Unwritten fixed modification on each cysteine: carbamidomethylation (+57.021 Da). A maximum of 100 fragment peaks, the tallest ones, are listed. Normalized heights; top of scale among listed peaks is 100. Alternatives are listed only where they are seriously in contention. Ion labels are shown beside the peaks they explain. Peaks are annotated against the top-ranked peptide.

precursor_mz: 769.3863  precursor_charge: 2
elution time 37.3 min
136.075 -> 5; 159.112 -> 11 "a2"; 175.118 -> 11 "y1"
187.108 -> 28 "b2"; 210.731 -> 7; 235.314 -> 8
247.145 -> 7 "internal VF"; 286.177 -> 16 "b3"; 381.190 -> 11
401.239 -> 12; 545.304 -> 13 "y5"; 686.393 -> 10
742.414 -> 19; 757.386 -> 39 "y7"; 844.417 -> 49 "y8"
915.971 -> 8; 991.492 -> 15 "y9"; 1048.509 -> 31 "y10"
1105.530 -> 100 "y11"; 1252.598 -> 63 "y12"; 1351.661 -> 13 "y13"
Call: SVVFGGFSPDALADR, probability 99%
PTMs: none
Cleavages seen: 9 of 14
Source protein: Acetate--CoA ligase (acsA2, A0A0D8FRT3)
Residues: 163-177
Cleavage: one end was not made by the enzyme

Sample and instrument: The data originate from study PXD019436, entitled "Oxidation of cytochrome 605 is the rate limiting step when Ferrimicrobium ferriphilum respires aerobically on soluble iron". This one is from Ferrimicrobium acidiphilum DSM 19497. The sample: strain: DSM 19497; material: cells. Digestion enzyme: trypsin. Spectra were acquired by HCD fragmentation; the instrument was Orbitrap Fusion.